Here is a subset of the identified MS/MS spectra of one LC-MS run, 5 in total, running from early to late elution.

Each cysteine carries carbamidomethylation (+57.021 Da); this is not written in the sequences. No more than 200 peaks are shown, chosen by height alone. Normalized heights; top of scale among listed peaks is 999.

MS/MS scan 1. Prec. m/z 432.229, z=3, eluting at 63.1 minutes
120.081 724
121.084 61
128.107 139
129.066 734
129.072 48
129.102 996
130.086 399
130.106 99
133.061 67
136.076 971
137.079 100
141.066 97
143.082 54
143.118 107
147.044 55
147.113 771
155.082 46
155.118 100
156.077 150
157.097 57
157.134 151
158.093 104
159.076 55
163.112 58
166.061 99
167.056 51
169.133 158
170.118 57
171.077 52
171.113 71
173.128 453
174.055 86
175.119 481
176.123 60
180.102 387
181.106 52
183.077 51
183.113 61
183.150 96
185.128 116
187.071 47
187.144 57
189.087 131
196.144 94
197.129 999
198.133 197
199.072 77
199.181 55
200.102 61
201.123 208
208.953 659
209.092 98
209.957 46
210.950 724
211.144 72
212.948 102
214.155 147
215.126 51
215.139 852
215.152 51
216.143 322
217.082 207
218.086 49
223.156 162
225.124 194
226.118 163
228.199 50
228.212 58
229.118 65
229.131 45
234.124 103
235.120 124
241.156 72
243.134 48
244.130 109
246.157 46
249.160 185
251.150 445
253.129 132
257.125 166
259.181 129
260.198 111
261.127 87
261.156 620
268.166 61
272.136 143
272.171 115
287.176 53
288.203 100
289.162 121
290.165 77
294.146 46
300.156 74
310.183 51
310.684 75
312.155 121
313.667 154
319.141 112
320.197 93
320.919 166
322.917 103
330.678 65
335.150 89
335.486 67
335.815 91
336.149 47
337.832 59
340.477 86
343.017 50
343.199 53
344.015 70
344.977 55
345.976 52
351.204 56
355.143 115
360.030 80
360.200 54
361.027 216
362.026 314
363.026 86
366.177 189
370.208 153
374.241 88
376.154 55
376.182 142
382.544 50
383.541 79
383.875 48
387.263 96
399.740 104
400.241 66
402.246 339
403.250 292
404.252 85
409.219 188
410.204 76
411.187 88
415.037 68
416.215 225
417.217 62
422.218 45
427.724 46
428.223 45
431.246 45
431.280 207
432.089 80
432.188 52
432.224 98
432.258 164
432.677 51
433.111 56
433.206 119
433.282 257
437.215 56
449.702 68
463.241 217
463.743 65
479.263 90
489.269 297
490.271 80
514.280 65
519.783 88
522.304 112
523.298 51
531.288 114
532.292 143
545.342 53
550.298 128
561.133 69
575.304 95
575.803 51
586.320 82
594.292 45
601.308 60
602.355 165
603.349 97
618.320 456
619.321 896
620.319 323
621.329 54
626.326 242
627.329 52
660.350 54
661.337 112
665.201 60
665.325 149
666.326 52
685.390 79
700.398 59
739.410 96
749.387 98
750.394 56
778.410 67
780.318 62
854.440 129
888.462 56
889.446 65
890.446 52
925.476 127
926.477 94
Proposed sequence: GAQLADLHLDNK
Conf.: firm, 99%
Fragment annotation:
y1-18 129.102
y1 147.113
b2 129.066
y2 261.156
y1-17 130.086
y4 489.269
y5 626.326
y8^2 463.241
internal DLH 366.177
b3 257.125
y5^2 313.667
b4 370.208
y3 376.182
y7 854.440
y8 925.476
y2-17 244.130
y1-18 M+1 130.106
y6 739.410
y10-17^2 575.304
y8 M+1 926.477
internal DLHL 479.263
y9^2 519.783
y4 M+1 490.271
internal LAD 300.156
y8^2 M+1 463.743
internal ADLH 437.215
y5 M+1 627.329
y10-17^2 M+1 575.803
y7^2 427.724
y7^2 M+1 428.223
a3 229.131

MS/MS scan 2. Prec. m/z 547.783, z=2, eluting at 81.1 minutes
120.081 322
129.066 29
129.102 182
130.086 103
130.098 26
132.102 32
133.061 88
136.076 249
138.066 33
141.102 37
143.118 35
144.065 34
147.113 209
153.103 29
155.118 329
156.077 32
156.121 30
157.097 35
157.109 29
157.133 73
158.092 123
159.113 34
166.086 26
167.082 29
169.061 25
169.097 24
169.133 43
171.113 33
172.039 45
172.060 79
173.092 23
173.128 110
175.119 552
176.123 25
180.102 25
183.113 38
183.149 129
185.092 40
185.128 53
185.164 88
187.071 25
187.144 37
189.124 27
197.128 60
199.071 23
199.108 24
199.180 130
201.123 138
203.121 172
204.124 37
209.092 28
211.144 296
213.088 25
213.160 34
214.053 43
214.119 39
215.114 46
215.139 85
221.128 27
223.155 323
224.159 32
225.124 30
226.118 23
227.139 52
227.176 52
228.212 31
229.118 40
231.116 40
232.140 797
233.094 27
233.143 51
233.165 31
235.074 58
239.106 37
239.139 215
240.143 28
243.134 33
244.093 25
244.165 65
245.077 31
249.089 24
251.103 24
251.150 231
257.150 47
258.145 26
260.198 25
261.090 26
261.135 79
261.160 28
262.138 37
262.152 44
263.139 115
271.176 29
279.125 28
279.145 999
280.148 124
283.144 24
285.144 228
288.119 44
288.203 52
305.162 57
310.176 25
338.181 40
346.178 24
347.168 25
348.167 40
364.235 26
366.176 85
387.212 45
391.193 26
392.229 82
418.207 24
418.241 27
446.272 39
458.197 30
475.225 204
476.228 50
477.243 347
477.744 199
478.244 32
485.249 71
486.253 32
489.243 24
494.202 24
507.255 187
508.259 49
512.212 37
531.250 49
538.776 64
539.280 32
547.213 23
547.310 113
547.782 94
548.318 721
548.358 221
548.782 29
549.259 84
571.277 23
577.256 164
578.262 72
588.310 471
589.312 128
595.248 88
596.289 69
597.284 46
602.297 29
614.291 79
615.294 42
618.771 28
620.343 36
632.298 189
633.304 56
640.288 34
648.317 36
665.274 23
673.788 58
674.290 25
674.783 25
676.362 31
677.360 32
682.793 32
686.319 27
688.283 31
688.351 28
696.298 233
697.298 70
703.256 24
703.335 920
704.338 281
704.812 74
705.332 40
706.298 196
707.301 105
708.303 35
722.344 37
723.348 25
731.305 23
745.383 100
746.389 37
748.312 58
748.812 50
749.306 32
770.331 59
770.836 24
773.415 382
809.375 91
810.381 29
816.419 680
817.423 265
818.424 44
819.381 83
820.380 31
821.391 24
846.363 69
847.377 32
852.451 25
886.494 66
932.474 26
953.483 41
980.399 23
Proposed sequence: [Acetyl]-VHIDIGADGR
Conf.: good, 90%
Fragment annotation:
b2 279.145
y7 703.335
y2 232.140
y8 816.419
y1 175.119
y6 588.310
y9^2 477.243
y7 M+1 704.338
y8 M+1 817.423
a2 251.150
y5 475.225
y9^2 M+1 477.744
b4 507.255
internal ID-28 201.123
y6 M+1 589.312
b2 M+1 280.148
y1-17 158.092
parent^2 547.782
internal HID 366.176
b3 392.229
b2-18 261.135
parent-18^2 538.776
y2 M+1 233.143
y5 M+1 476.228
b4 M+1 508.259
y2-17 215.114
y8 M+2 818.424
y9 953.483
internal ID 229.118
b5 620.343
internal IG-28 143.118
internal IG 171.113
y9^2 M+2 478.244
parent-18^2 M+1 539.280
b6 677.360
y5-17 458.197
y1-18 157.109
internal GA 129.066
a3 364.235
y1 M+1 176.123
y3 347.168
internal AD 187.071
internal GAD 244.093
y4 418.207
b4-18 489.243
y6-17 571.277

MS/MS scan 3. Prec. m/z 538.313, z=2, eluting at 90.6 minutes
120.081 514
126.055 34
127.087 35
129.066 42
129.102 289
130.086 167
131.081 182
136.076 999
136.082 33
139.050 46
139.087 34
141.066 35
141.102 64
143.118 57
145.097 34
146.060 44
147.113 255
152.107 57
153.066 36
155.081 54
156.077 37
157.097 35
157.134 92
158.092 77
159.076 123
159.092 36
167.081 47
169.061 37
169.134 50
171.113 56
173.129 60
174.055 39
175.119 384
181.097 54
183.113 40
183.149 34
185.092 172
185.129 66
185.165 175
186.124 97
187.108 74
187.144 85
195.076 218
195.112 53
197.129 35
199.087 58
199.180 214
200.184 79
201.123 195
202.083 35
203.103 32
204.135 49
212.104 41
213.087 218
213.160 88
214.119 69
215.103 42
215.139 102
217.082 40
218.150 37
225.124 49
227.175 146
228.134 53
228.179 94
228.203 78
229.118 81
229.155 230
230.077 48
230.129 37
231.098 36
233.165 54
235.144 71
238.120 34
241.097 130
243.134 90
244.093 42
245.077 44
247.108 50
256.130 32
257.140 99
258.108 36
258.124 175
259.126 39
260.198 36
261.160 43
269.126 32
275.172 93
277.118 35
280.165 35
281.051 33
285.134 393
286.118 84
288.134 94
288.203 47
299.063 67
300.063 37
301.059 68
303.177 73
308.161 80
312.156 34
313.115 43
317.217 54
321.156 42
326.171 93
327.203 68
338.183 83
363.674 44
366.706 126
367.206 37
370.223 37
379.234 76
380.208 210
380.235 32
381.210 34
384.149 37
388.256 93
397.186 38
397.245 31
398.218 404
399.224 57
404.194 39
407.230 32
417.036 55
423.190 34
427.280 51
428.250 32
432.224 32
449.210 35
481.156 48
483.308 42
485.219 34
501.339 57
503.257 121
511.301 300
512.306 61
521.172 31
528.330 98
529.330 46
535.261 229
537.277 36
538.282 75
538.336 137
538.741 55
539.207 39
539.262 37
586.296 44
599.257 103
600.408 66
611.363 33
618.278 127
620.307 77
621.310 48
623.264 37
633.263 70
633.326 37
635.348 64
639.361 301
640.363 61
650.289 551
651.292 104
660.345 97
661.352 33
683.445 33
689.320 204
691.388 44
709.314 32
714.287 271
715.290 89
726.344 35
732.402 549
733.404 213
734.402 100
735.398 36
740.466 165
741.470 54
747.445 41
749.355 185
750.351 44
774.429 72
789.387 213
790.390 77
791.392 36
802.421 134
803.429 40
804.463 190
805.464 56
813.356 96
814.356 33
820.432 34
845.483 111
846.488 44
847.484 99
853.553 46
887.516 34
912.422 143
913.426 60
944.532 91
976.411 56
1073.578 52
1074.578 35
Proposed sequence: SALGM[Oxidation]VLLGAK
Conf.: good, 90%
Fragment annotation:
y1-18 129.102
y1 147.113
y2-17 201.123
y8 804.463
a2 131.081
y1-17 130.086
y8-64 740.466
b2 159.076
y4 388.256
y3 275.172
y6 600.408
y5 501.339
y8 M+1 805.464
y8-64 M+1 741.470
y9-64 853.553
y7 747.445
y2 218.150
b2-18 141.066
y7-64 683.445

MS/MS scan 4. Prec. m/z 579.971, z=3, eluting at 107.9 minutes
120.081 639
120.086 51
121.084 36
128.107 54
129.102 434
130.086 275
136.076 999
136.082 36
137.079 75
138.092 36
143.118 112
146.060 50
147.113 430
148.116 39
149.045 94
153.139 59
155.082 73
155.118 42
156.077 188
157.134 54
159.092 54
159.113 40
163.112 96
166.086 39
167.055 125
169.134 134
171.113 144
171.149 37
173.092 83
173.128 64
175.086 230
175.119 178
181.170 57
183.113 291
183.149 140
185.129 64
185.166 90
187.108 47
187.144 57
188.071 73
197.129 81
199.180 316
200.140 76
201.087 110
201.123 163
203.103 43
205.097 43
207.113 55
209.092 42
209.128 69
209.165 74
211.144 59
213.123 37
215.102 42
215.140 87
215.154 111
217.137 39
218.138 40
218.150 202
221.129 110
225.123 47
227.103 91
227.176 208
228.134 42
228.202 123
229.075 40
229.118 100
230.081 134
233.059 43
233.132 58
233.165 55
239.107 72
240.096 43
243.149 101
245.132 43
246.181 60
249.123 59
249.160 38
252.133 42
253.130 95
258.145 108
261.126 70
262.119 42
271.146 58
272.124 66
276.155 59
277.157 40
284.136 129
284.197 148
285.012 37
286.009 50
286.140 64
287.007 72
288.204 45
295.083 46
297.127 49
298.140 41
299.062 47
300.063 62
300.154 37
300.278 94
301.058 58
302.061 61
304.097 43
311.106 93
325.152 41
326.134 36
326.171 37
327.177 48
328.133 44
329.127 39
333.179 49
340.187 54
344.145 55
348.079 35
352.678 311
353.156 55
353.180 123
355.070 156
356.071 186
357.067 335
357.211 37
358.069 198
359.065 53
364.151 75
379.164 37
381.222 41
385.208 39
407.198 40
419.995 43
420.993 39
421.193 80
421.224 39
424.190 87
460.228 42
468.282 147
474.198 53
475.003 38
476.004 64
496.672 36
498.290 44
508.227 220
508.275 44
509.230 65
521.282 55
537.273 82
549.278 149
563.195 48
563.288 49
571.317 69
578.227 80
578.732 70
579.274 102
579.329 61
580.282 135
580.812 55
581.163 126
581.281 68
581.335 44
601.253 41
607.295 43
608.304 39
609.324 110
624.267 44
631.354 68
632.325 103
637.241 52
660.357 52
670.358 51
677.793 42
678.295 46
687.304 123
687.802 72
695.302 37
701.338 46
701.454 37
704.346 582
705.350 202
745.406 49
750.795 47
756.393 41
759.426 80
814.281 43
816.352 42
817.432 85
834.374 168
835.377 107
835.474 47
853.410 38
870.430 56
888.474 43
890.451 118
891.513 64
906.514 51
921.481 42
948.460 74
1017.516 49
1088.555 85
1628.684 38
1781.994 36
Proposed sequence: LLYM[Oxidation]LAEALPVSHGAH
Conf.: firm, 99%
Fragment annotation:
immonium Y 136.076
y7 704.346
a2 199.180
y7^2 352.678
y5 508.227
b2 227.176
y7 M+1 705.350
y1 156.077
internal PVSHGA 549.278
y3 284.136
y7^2 M+1 353.180
internal LYM[Oxidation] 424.190
y8 817.432
y11 1088.555
b4 537.273
y4 421.193
immonium Y M+1 137.079
b2-18 209.165
internal AEA 272.124
y5 M+1 509.230
internal SHGA 353.156
y10 1017.516
y9 888.474
y6 607.295
b8 921.481
b14^2 756.393
internal LAEA 385.208

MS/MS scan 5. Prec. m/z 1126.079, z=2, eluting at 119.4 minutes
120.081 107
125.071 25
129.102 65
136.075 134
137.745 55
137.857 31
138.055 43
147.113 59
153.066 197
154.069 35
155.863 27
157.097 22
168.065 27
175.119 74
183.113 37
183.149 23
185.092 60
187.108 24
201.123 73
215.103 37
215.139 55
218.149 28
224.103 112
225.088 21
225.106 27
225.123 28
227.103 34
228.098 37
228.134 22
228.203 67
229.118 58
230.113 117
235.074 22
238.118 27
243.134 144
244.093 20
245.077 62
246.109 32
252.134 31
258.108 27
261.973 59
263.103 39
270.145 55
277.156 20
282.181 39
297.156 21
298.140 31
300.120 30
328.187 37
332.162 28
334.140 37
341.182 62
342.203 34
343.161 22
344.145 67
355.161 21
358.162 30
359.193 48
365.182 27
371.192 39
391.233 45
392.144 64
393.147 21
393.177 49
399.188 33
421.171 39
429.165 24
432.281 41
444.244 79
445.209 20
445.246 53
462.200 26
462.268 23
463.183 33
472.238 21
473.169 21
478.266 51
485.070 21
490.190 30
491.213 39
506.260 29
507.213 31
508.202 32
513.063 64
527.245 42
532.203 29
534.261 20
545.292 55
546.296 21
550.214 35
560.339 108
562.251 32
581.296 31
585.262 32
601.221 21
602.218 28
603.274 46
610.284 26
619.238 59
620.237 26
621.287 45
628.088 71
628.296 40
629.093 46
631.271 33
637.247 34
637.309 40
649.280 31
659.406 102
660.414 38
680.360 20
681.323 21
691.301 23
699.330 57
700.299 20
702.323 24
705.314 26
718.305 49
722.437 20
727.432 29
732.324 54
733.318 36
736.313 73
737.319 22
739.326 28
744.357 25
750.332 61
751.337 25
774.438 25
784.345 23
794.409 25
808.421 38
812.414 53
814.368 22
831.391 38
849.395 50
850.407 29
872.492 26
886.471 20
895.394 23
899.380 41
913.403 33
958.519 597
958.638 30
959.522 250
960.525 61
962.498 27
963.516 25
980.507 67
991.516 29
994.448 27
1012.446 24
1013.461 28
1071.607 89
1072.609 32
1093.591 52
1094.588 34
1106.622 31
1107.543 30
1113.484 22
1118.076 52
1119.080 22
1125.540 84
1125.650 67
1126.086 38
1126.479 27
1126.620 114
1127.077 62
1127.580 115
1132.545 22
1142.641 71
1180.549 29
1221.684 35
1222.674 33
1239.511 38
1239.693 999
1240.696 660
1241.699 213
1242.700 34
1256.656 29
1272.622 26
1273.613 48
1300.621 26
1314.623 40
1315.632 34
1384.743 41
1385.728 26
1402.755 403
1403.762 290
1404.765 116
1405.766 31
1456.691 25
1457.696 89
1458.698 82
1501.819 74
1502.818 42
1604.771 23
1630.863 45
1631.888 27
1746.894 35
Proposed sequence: LSSAFDEVYPALPSDVQTAIK
Conf.: firm, 99%
Fragment annotation:
y12 1239.693
y12 M+1 1240.696
y9 958.519
y13 1402.755
y13 M+1 1403.762
y9 M+1 959.522
y12 M+2 1241.699
immonium Y 136.075
internal QT 230.113
y13 M+2 1404.765
y5 560.339
immonium F 120.081
y6 659.406
y10 1071.607
y14 1501.819
b2 201.123
y11 1142.641
internal DEV 344.145
y1-18 129.102
internal FDE 392.144
internal DE 245.077
b4-18 341.182
b7 750.332
y9 M+2 960.525
internal PS 185.092
y1 147.113
internal EV 229.118
b3-18 270.145
b7-18 732.324
internal YPAL 445.246
a5 478.266
b8 849.395
internal SSAF 393.177
b4 359.193
b6-18 603.274
b6 621.287
y15 1630.863
internal PSDVQ 527.245
y14 M+1 1502.818
y4 432.281
y13-18 1384.743
internal PSDVQT 628.296
internal FDEV 491.213
internal SAFD 421.171
internal PAL 282.181
internal FD 263.103
y6 M+1 660.414
b8-18 831.391
internal AFD 334.140
internal SSA-18 228.098
b2-18 183.113
internal DV 215.103
y12-18 1221.684
y12 M+3 1242.700
internal AFDE 463.183
internal PSDV 399.188
internal SSA 246.109
y10 M+1 1072.609
internal PALPSD 581.296
y13 M+3 1405.766
internal PSD 300.120
b11 1180.549
b5 506.260
internal YPA 332.162
b9-18 994.448
y13-17 1385.728
b7 M+1 751.337
y7 774.438
internal DV-28 187.108
internal PS-28 157.097
internal VQ 228.134
internal DVQ 343.161
internal FDE M+1 393.147

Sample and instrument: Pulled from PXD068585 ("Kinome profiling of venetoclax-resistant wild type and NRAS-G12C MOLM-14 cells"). The sample was sourced from Homo sapiens. Digestion protease: trypsin. Spectra were recorded on Q Exactive HF using HCD fragmentation.